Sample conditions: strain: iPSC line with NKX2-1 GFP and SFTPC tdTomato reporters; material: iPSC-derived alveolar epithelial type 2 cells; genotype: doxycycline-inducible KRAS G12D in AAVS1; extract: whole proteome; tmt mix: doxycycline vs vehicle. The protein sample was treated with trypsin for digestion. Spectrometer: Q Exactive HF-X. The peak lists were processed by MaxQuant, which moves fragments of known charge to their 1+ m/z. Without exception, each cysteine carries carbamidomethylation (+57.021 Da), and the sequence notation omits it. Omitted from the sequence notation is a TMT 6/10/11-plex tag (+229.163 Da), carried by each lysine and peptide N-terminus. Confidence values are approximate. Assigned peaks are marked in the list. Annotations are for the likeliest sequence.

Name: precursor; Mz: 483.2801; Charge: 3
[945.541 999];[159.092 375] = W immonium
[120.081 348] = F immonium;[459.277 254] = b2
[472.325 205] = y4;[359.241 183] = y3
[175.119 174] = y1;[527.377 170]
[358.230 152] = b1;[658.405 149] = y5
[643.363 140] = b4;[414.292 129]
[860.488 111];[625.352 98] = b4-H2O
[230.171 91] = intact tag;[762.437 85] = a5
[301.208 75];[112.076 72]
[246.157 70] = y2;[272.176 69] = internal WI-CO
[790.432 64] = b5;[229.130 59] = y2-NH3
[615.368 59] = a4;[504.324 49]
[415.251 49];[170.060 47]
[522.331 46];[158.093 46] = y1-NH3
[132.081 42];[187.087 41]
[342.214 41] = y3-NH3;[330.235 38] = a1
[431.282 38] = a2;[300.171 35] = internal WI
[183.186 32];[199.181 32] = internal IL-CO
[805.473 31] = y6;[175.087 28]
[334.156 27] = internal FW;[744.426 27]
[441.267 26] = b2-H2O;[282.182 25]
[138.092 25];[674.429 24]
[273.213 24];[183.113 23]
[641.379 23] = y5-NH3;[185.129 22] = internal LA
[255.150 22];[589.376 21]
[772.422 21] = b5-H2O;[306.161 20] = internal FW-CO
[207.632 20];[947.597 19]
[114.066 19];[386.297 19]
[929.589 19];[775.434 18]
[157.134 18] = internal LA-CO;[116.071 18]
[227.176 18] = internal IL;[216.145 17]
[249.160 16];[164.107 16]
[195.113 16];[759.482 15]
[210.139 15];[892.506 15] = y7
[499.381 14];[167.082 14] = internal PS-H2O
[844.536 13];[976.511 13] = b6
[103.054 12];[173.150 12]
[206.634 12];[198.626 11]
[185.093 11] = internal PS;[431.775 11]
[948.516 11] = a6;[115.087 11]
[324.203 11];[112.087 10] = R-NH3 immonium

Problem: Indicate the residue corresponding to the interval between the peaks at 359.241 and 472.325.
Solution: Gap 113.084: leucine or isoleucine (L/I), residue mass 113.084.

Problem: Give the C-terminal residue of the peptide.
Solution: That is arginine (R).

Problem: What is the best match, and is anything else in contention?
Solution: QTPSFWILAR 99%

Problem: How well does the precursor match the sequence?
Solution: Theory gives m/z 483.2802; the error is then -0.1 ppm.